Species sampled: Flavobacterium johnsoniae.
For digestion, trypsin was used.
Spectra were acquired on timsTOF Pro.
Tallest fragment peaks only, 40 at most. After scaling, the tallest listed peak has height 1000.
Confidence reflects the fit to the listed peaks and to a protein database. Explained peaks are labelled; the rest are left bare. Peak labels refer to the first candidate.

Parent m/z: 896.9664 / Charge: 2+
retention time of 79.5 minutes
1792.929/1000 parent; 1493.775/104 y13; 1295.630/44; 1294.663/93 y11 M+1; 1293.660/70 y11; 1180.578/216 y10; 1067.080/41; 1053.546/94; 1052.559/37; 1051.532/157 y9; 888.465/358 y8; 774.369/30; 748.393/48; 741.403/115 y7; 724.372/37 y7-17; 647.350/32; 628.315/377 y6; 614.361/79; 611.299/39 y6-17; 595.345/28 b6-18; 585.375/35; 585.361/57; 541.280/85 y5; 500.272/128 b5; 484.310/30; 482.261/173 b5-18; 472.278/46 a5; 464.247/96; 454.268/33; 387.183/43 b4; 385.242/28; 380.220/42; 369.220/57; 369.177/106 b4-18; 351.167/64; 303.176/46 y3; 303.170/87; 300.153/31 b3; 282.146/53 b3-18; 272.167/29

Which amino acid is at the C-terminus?
Arginine [R].

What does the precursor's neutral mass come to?
It is 1791.918 Da, since (m/z − 1.00728) × 2 gives that value.

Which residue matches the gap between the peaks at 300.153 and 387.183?
Measured gap 87.030 versus residue mass 87.032: a match to serine (S).

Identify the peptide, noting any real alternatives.
1) EGLSILEYFISTHGAR (prob. 99%)

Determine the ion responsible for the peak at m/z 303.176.
The ion y3 gives the peak at m/z 303.176; it corresponds to the last 3 residues (GAR), charge 1+.